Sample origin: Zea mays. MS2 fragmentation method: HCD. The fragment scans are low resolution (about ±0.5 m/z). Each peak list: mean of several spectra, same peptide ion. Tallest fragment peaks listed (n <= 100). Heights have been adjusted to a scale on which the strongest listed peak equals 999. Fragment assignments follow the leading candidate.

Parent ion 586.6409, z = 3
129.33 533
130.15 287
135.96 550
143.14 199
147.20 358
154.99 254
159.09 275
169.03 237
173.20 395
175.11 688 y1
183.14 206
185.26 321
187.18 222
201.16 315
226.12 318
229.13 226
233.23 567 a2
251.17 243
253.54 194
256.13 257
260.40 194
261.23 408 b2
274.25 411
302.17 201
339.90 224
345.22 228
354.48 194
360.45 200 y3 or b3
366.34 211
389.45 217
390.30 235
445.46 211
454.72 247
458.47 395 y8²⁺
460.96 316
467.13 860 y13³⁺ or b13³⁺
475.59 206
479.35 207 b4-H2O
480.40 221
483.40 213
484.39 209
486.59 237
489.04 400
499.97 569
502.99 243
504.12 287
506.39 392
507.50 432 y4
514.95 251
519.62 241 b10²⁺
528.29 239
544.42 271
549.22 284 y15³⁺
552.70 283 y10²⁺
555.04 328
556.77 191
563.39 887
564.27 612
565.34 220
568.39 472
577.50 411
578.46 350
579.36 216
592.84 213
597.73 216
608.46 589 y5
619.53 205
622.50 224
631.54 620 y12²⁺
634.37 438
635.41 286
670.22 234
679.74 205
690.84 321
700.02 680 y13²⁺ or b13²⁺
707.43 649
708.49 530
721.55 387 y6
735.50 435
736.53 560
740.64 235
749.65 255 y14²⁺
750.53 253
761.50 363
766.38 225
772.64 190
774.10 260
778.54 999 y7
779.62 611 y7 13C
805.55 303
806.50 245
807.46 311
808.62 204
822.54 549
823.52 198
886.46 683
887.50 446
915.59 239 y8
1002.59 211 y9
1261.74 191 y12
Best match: LFVHSATSHGLTFNAR (confidence 0.99)
Formula: C79H120N24O22 | Theoretical neutral mass: 1756.9009 Da | Order not shown by the fragments: V3-H4, S5-A6, F13-A15